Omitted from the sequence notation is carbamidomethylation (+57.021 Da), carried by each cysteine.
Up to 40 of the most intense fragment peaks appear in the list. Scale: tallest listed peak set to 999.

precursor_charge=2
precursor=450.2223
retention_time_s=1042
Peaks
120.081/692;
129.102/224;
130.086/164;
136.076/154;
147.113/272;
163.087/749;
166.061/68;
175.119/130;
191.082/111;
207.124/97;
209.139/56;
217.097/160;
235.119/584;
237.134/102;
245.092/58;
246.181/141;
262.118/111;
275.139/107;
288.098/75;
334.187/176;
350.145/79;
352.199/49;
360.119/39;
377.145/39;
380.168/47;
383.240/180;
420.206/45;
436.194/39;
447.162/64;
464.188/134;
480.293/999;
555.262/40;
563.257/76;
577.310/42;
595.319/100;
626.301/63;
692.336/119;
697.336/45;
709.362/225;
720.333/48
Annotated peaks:
147.113	y1 +K
246.181	y2 +V
383.240	y3 +H
480.293	y4 +P
595.319	y5 +D
709.362	y6 +N
191.082	b1 +[+43.0058]-F
129.102	y1-H2O
130.086	y1-NH3
577.310	y5-H2O
692.336	y6-NH3
288.098	b2-NH3
163.087	a1
207.124	int(PH-CO)
209.139	int(HV-CO)
235.119	int(PH)
237.134	int(HV)
334.187	int(PHV)
350.145	int(DPH)
464.188	int(NDPH)
120.081	Imm-F
Candidate: [+43.0058]-FNDPHVK
Match probability: 0.99
Modified residues: carbamylation on the N-terminus
Calculated mass: 898.4297 Da
Error: +0.4 ppm
Share of listed intensity explained: 79%
Source protein: U5 small nuclear ribonucleoprotein 200 kDa helicase (SNRNP200, O75643)
Residues: 1884-1890
Taxon: Homo sapiens
Measured neutral mass: 898.430 Da
Stretches of unproven order: none

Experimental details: This sample is of Homo sapiens origin. The sample: clinical group: histologically normal; time: adult; material: monocytes; extract: basic reversed-phase peptide fractionation; method: basic reversed-phase fractionation, LTQ Orbitrap Elite; fraction: 13. The proteins were cleaved with trypsin. The experiment used HCD for fragmentation.